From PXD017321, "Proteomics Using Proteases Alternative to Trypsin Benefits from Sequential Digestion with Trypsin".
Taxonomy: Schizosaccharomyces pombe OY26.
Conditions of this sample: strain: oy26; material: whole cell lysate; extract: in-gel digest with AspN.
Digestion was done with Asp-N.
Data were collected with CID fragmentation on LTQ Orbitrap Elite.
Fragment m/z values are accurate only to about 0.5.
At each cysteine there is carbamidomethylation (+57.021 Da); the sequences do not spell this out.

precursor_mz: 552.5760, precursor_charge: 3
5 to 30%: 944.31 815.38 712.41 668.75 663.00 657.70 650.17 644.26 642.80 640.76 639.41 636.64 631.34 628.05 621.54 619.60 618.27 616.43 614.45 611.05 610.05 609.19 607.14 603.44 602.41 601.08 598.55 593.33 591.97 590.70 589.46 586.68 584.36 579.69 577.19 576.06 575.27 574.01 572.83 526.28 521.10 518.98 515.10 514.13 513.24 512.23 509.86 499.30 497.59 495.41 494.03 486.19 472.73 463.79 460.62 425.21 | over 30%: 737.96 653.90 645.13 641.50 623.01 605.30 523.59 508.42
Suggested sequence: DLRGDEEEAESSRY (0.99)
PTMs: none
Formula: C66H102N20O30
Calculated monoisotopic mass: 1654.7071 Da
Precursor mass error: -0.5 ppm
Share of listed intensity explained: 21%
Bond coverage: 6 of 13
Protein: Probable eukaryotic translation initiation factor 5 (tif5, Q09689)
Location: 222-235
Order taken from the database: D1-E7, S12-R13
Fragment annotation:
y5	641.50
b13++	737.96
b9++	508.42
y4	512.23
b11++	616.43
b8++	472.73
b10++	572.83
y3	425.21
y6	712.41
y4 iso1	513.24
b7	815.38
b8	944.31